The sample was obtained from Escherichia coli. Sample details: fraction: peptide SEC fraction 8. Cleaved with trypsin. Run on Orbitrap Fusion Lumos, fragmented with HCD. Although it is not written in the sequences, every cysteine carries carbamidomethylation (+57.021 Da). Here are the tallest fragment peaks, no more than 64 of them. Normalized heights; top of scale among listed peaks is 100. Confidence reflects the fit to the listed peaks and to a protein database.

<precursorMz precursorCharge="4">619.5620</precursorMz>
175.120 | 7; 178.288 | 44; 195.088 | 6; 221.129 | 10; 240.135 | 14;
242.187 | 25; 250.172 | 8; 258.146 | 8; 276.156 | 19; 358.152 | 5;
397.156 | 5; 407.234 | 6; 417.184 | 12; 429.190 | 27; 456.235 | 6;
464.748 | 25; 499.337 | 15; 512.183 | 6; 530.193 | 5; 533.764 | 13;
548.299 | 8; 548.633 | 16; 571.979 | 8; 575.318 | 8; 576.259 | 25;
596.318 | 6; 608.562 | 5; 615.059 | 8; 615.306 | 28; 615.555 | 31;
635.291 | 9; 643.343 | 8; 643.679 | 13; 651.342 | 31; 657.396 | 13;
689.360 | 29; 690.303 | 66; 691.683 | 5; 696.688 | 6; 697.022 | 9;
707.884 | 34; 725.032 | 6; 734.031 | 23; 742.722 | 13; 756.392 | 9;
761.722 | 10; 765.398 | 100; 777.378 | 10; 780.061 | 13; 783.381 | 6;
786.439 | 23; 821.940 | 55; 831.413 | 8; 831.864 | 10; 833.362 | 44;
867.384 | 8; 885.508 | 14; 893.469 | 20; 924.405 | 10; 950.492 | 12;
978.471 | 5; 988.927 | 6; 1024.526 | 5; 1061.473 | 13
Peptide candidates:
1) HGYAFNE[+14.0157]LDLGKREPVTEEEK, 0.90
PTMs: methylation on E7 | Elemental formula: C109H167N29O37 | Explained intensity: 60% | Species: Escherichia coli
Peak labels: {"y13^2": 765.398, "b6": 690.303, "y14^2": 821.940, "b7": 833.362, "y12^2": 707.884, "y11^2": 651.342, "precursor-NH3^4 M+1": 615.555, "precursor-NH3^4": 615.306, "b4": 429.190, "b5": 576.259, "b19^3": 734.031, "y15^2": 893.469, "y2": 276.156, "y14^3 M+1": 548.633, "y20^3": 780.061, "b9": 1061.473, "y16^2": 950.492, "b7^2": 417.184, "y5": 635.291, "y13-H2O^2": 756.392, "y14^3": 548.299, "y2-H2O": 258.146, "precursor-H2O^4": 615.059, "y7": 831.413, "b2": 195.088, "b3": 358.152}